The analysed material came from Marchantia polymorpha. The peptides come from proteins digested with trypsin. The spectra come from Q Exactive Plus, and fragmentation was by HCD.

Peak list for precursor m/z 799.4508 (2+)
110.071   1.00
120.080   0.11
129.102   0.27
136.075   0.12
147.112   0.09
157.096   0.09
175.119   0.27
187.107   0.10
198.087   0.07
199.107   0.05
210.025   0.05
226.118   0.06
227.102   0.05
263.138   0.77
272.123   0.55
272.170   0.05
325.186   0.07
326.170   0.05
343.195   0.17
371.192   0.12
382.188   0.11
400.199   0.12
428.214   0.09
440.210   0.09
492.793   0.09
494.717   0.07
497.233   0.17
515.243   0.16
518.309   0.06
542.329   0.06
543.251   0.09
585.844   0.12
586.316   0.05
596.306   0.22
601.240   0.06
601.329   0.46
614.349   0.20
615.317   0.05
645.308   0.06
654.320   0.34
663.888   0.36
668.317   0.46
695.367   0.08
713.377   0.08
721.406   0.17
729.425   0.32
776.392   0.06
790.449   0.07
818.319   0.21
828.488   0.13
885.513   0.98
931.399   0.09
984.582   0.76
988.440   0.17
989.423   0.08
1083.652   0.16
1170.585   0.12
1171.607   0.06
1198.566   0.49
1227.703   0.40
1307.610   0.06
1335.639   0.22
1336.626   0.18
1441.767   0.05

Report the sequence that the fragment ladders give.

For precursor m/z 799.4508 and charge 2+: neutral mass 1596.887 Da.

For the y series, read from the C-terminus and start from water plus a proton (19.018):
y1 175.119: +156.101 = R
y(n) 601.329: +426.210 = an unread stretch
y(n) 729.425: +128.096 = K
y(n) 828.488: +99.063 = V
y(n) 885.513: +57.025 = G
y(n) 984.582: +99.069 = V
y(n) 1083.652: +99.070 = V
y(n) 1227.703: +144.051 = a gap that fits G + S (order open)
Interval from the last y ion to the full peptide (MH+): 370.19 = an unread stretch

The b series goes from the N-terminus, and its starting value is a proton (1.007):
b(n) 157.096: +156.089 = a gap that fits R, or G + V (order open)
b(n) 272.123: +115.027 = D
b(n) 371.192: +99.069 = V
b(n) 428.214: +57.022 = G
b(n) 515.243: +87.029 = S
b(n) 713.377: +198.134 = maybe V + V

Result: <156.089>DVGSVVGVK<426.210>R, incomplete where a mass is shown.

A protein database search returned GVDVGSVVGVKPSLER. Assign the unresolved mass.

Gap 156.089 -> GV (156.090)
Gap 426.210 -> PSLE (426.211)
Its calculated mass is 1596.884 Da, and the precursor gives 1596.887.

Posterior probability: 0.99
Matched peaks:
- a2, 129.10
- b2, 157.10
- y1, 175.12
- int. SV, 187.11
- b3, 272.12
- a4, 343.20
- b4, 371.19
- b5, 428.21
- y9++, 492.79
- b6-H2O, 497.23
- b6, 515.24
- y10++, 542.33
- y11++, 585.84
- b7-H2O, 596.31
- y5, 601.33
- y12++, 614.35
- y13++, 663.89
- b8-H2O, 695.37
- b8, 713.38
- y14++, 721.41
- y6, 729.43
- parent-H2O++, 790.45
- y7, 828.49
- y8, 885.51
- y9, 984.58
- y10, 1083.65
- y12, 1227.70